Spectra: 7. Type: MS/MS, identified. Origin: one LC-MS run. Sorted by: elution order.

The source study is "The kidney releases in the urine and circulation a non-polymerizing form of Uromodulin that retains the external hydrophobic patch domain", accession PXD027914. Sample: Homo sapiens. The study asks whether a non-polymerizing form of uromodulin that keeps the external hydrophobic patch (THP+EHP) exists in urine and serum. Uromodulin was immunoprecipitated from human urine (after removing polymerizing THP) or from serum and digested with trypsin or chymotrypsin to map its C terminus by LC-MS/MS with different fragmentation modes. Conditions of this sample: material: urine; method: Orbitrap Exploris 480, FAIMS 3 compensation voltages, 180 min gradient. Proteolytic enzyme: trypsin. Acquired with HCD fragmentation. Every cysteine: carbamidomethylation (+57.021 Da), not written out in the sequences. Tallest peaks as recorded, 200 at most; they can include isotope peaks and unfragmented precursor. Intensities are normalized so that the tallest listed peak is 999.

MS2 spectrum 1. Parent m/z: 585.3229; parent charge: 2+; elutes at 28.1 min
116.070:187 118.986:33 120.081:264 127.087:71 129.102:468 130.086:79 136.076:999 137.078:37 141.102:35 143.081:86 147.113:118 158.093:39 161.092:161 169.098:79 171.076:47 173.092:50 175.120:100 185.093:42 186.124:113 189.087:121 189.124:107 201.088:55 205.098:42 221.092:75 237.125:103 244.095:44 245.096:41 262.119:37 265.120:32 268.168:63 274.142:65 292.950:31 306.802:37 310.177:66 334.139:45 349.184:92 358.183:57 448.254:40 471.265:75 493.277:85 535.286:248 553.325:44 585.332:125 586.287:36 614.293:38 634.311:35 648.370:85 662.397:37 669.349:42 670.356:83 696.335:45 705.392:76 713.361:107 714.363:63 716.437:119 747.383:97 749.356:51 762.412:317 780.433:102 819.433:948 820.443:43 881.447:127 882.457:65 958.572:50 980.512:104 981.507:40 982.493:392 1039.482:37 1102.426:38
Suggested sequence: FGGKPM[Oxidation]IIYK (0.85); or another sequence or form (0.15)
Cleavages seen: 6 of 9
Fragment matches:
ion	m/z
y1	147.113
y2	310.177
y6	780.433
b2	205.098
b3	262.119
b7	747.383
y1-H2O	129.102
y1-NH3	130.086
y6-CH4SO	716.437
y9-CH4SO	958.572
precursor-CH4SO++	553.325
int PM[Oxidation]I	358.183
int PM[Oxidation]II	471.265
imm. F	120.081
imm. Y	136.076
imm. Y isotope	137.078

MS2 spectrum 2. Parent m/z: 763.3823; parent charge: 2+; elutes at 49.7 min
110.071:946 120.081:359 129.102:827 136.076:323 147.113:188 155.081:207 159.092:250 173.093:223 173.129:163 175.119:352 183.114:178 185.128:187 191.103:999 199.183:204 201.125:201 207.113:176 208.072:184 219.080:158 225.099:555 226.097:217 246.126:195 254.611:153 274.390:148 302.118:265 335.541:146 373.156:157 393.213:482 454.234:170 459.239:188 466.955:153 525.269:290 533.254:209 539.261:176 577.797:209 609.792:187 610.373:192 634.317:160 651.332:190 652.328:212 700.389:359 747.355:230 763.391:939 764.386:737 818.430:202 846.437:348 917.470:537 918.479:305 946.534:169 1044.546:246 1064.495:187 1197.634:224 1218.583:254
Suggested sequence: KYTPEQVAM[Oxidation]ATVTA (0.90)
Cleavages seen: 5 of 13
Fragment matches:
ion	m/z
y2	191.103
b3	393.213
b7	846.437
b8	917.470
b8++	459.239
b9	1064.495
y2-H2O	173.093
b11-H2O	1218.583
b11-H2O++	609.792
int PEQVA	525.269
imm. Y	136.076
b8 isotope	918.479

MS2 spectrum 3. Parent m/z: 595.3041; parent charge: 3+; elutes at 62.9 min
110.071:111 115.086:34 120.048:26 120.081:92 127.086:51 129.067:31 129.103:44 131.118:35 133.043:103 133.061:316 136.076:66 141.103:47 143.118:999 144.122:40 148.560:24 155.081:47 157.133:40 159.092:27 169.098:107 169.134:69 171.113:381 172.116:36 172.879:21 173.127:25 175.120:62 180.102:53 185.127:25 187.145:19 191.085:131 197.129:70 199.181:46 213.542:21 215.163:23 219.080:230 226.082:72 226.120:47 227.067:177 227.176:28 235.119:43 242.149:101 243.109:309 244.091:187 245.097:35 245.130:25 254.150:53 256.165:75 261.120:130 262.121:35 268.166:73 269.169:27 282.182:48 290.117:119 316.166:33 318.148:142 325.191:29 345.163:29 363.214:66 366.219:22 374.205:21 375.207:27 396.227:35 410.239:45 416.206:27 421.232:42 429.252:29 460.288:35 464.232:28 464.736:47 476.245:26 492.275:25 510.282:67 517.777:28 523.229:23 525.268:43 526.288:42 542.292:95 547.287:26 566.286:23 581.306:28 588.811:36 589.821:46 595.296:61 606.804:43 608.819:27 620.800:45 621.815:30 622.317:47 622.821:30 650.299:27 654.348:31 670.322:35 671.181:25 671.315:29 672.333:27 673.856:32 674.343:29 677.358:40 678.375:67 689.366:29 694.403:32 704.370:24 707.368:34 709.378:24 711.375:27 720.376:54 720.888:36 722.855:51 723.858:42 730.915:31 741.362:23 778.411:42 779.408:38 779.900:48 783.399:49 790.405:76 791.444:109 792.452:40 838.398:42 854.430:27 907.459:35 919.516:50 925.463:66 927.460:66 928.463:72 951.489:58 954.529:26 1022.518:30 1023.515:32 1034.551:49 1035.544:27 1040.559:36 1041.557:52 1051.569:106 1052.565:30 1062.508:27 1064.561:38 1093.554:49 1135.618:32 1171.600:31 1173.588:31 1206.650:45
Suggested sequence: GLM[Oxidation]AALCPHKFPAIQN (0.85); or another sequence or form (0.15)
Cleavages seen: 8 of 15
Fragment matches:
ion	m/z
y1	133.061
y2	261.120
y3	374.205
y5	542.292
y6	689.366
y9	1051.569
y9++	526.288
b2	171.113
b3	318.148
b11++	621.815
y2-H2O	243.109
y2-NH3	244.091
y5-NH3	525.268
y6-NH3	672.333
y9-NH3	1034.551
y9-NH3++	517.777
b3-CH4SO	254.150
b5-CH4SO	396.227
a2	143.118
int AAL	256.165
int PAI	282.182
int M[Oxidation]AA	290.117
int FPA	316.166
int PHK	363.214
int PAIQ	410.239
int FPAI	429.252
int PHKF	510.282
int PHKFPA	678.375
imm. H	110.071
imm. F	120.081
imm. C(cam)	133.043
a2 isotope	144.122
b2 isotope	172.116
y2 isotope	262.121
y9 isotope	1052.565

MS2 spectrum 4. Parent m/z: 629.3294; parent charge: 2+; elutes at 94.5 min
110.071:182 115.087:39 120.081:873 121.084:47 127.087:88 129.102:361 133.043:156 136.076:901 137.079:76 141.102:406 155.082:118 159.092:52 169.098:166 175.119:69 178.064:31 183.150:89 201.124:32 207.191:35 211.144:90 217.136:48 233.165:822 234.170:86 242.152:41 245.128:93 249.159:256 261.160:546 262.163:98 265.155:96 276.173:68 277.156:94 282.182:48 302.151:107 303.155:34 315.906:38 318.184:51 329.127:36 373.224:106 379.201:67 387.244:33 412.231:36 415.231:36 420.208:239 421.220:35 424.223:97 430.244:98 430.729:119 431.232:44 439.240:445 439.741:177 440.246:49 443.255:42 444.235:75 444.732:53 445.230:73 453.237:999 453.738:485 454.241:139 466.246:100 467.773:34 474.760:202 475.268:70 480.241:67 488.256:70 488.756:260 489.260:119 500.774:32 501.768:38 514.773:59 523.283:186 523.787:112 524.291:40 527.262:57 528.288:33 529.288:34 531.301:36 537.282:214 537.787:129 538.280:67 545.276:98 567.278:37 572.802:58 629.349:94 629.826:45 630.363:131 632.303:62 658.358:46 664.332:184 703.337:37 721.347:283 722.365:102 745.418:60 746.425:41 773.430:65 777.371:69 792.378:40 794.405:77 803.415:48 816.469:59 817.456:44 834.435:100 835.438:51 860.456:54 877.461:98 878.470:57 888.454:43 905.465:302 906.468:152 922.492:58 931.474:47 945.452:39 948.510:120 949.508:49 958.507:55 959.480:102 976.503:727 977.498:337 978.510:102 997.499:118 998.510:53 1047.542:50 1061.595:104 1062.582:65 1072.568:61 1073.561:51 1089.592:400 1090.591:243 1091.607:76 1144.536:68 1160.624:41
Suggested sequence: FLYLGPFKDSA (0.99)
Cleavages seen: 6 of 10
Fragment matches:
ion	m/z
y4	420.208
y5	567.278
y6	664.332
y7	721.347
y8	834.435
y9	997.499
b2	261.160
b3	424.223
y7-H2O	703.337
b8-NH3++	475.268
a2	233.165
int GPF	302.151
int PFK	373.224
int LGPF	415.231
int GPFK	430.244
int YLGP	431.232
imm. F	120.081
imm. Y	136.076
imm. F isotope	121.084
imm. Y isotope	137.079
a2 isotope	234.170
b2 isotope	262.163
int GPF isotope	303.155
y8 isotope	835.438
y9 isotope	998.510

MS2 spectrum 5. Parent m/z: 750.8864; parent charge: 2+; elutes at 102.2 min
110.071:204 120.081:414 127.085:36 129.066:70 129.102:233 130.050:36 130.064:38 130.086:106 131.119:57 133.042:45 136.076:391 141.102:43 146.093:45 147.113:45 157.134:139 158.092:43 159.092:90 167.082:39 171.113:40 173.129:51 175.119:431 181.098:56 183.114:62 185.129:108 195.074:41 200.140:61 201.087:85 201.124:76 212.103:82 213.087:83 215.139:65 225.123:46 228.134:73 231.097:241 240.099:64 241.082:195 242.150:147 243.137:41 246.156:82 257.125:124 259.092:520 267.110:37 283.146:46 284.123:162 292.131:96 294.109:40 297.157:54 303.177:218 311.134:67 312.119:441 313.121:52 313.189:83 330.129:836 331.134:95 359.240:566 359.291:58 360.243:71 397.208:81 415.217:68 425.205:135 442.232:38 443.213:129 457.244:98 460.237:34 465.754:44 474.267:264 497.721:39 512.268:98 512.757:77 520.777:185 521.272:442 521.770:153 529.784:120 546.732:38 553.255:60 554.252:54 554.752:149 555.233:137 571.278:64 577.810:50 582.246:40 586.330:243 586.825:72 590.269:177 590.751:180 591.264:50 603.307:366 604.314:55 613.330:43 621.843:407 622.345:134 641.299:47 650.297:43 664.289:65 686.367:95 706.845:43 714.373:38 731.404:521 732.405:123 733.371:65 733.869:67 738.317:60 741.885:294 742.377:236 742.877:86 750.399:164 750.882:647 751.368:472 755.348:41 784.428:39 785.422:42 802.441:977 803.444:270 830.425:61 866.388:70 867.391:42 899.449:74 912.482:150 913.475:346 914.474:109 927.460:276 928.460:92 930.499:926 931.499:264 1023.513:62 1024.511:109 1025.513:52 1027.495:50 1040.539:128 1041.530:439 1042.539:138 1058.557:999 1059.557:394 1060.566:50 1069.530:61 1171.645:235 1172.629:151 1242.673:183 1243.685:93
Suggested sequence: EEALQQAKEDLAR (0.99)
Cleavages seen: 12 of 12
Fragment matches:
ion	m/z
y1	175.119
y2	246.156
y3	359.240
y4	474.267
y5	603.307
y6	731.404
y7	802.441
y8	930.499
y8++	465.754
y9	1058.557
y9++	529.784
y10	1171.645
y10++	586.330
y11	1242.673
y11++	621.843
y12++	686.367
b2	259.092
b3	330.129
b4	443.213
b5	571.278
y1-NH3	158.092
y4-NH3	457.244
y6-NH3	714.373
y7-H2O	784.428
y7-NH3	785.422
y8-H2O	912.482
y8-NH3	913.475
y9-H2O	1040.539
y9-NH3	1041.530
y9-H2O++	520.777
y9-NH3++	521.272
y10-NH3++	577.810
y11-NH3++	613.330
b2-H2O	241.082
b3-H2O	312.119
b4-H2O	425.205
a2	231.097
a4	415.217
precursor-H2O++	741.885
precursor-NH3++	742.377
precursor++	750.882
int AL-CO	157.134
int AL	185.129
int AK	200.140
int EA	201.087
int LQ	242.150
int QQ	257.125
int ALQ	313.189
int EALQ	442.232
b3-H2O isotope	313.121
b3 isotope	331.134
y3 isotope	360.243
y9-NH3++ isotope	521.770
y5 isotope	604.314
y11++ isotope	622.345
y6 isotope	732.405
precursor-NH3++ isotope	742.877
y7 isotope	803.444
y8-NH3 isotope	914.474
y8 isotope	931.499
y9-NH3 isotope	1042.539
y9 isotope	1059.557
y9 2nd isotope	1060.566
y11 isotope	1243.685

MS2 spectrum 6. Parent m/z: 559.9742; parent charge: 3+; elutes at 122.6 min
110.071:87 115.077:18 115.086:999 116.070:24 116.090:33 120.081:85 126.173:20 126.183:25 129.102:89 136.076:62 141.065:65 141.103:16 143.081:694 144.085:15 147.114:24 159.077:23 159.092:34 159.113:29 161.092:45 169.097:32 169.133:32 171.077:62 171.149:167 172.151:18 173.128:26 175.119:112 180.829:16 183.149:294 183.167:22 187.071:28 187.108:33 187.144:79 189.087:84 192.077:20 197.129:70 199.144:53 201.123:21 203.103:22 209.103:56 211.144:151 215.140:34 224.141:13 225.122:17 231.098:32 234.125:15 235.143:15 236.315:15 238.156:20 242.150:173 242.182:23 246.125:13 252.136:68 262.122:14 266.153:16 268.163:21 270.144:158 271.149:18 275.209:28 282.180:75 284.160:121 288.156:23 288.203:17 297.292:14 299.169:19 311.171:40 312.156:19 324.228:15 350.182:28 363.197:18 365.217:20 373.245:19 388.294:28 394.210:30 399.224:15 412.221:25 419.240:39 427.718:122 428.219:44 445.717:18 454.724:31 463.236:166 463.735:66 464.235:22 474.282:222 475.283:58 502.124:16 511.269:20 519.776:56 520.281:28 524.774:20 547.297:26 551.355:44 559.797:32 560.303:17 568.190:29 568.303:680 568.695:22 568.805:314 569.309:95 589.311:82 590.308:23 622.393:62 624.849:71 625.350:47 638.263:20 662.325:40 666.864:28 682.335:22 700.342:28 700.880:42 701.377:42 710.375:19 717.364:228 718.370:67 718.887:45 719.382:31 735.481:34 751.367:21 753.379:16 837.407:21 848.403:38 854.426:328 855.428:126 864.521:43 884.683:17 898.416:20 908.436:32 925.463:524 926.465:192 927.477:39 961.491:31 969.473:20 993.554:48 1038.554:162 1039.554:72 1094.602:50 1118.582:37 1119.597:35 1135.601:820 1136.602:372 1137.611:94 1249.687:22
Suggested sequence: QIESLNEELAYLKK (0.90)
Cleavages seen: 9 of 13
Fragment matches:
ion	m/z
y1	147.114
y2	275.209
y3	388.294
y4	551.355
y5	622.393
y6	735.481
y7	864.521
y8	993.554
y12++	718.887
b2	242.150
y1-H2O	129.102
y12-NH3++	710.375
b2-H2O	224.141
b2-NH3	225.122
imm. Y	136.076
y12++ isotope	719.382

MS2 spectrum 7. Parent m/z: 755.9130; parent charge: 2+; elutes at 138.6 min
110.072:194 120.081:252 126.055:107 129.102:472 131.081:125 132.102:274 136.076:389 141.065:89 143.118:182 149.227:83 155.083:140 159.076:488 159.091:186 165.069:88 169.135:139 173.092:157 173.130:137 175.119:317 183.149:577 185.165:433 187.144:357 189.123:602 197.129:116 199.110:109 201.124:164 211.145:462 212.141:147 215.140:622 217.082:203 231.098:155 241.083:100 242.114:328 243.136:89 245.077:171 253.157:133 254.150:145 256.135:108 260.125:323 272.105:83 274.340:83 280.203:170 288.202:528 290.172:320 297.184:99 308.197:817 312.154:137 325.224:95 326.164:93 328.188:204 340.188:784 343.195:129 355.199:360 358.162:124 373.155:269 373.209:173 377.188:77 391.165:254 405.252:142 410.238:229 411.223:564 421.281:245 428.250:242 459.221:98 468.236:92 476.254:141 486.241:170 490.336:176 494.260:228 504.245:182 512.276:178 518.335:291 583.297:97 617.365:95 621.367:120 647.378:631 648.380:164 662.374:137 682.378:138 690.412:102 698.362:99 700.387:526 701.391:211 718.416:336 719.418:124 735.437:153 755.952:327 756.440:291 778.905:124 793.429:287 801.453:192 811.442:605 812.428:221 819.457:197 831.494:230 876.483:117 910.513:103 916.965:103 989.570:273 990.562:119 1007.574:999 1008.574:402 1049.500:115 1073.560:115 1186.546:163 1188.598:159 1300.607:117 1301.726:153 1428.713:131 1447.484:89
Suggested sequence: ITGTMPPLPLEATGL (0.99)
Cleavages seen: 9 of 14
Fragment matches:
ion	m/z
y1	132.102
y2	189.123
y3	290.172
y7	700.387
y9	910.513
y10	1007.574
b2	215.140
b4	373.209
b5	504.245
b7	698.362
b8	811.442
y4-H2O	343.195
y7-H2O	682.378
y10-H2O	989.570
b2-H2O	197.129
b3-H2O	254.150
b4-H2O	355.199
b5-H2O	486.241
b6-H2O	583.297
b8-H2O	793.429
a2	187.144
a5	476.254
int TGT-H2O	242.114
int TGT	260.125
int PPL	308.197
int PLE	340.188
int TGTM	391.165
int PPLP	405.252
int PLEA	411.223
int PLPL	421.281
int PLEAT	512.276
int PPLPL	518.335
int PPLPLE	647.378
int PPLPLE isotope	648.380
y7 isotope	701.391
y10 isotope	1008.574